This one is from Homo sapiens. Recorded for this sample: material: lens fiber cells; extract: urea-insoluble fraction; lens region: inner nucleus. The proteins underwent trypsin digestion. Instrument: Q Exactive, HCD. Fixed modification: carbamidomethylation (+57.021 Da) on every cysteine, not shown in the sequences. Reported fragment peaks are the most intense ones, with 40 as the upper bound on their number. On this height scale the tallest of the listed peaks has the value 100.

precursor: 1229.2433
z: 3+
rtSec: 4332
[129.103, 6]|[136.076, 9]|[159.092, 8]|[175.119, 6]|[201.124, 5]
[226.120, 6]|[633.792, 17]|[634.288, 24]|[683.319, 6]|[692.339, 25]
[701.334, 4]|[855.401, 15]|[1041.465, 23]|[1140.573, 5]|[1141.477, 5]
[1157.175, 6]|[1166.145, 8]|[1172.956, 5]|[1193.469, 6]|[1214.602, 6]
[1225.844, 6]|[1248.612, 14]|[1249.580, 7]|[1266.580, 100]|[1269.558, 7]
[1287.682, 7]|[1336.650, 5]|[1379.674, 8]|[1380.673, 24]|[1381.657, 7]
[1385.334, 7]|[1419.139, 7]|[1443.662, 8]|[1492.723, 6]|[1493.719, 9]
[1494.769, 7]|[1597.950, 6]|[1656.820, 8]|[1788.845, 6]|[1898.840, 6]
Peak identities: {"y1+": 175.119, "y5+": 692.339, "y6+": 855.401, "y8+": 1041.465, "y10+": 1266.580, "y10++": 633.792, "y11+": 1379.674, "b7+": 701.334, "b11+": 1248.612, "b7-H2O+": 683.319, "b13-NH3+": 1443.662, "a2+": 201.124, "internal-PQ": 226.120, "Y immonium": 136.076, "W immonium": 159.092, "y10++ isotope": 634.288, "y11+ isotope": 1380.673}
Ranking:
  VEGGTWAVYERPN[Deamidated]FAGYMYILPQGEYPEYQR isolated at M+1: 0.75
  VEGGTWAVYER[Deamidated]PN[Deamidated]FAGYMYILPQGEYPEYQR: 0.15